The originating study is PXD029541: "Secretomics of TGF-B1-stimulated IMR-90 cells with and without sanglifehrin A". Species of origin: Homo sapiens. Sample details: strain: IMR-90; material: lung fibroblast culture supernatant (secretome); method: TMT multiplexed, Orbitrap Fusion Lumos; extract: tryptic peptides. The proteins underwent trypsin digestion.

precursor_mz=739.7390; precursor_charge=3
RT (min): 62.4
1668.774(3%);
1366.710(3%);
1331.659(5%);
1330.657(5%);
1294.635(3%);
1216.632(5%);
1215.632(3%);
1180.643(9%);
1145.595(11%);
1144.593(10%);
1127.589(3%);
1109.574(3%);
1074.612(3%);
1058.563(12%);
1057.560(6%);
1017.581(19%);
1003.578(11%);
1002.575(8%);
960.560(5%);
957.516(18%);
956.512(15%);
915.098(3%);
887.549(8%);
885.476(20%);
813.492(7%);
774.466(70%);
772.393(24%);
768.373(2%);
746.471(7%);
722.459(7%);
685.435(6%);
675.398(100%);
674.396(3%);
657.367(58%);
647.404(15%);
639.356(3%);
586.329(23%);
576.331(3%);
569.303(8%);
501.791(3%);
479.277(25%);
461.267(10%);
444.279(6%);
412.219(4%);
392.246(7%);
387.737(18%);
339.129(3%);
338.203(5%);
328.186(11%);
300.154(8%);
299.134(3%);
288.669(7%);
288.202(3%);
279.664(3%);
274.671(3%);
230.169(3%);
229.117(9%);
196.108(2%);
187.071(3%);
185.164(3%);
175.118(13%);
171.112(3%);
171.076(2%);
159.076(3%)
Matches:
1) (tmtpro)-SSPVVIDASTAIDAPSNLR (99%)
Precursor mass error: -1.0 ppm
Measured neutral mass: 2216.195 Da
Matched peaks:
675.398,b4
774.466,b5
657.367,y6
479.277,b2
772.393,y7
586.329,y5
885.476,y8
957.516,y9 M+1
647.404,a4
956.512,y9
175.118,y1
1145.595,y11 M+1
328.186,internal-VID
1144.593,y11
461.267,b2-H2O
229.117,internal-ID
569.303,y5-NH3
300.154,internal-IDA
887.549,b6
1002.575,b7
392.246,b1
746.471,a5
1057.560,y10
1331.659,y13 M+1
1330.657,y13
412.219,internal-PSNL
1215.632,y12
299.134,internal-PSN
288.202,y2
576.331,b3
639.356,y6-H2O
159.076,internal-AS
187.071,internal-DA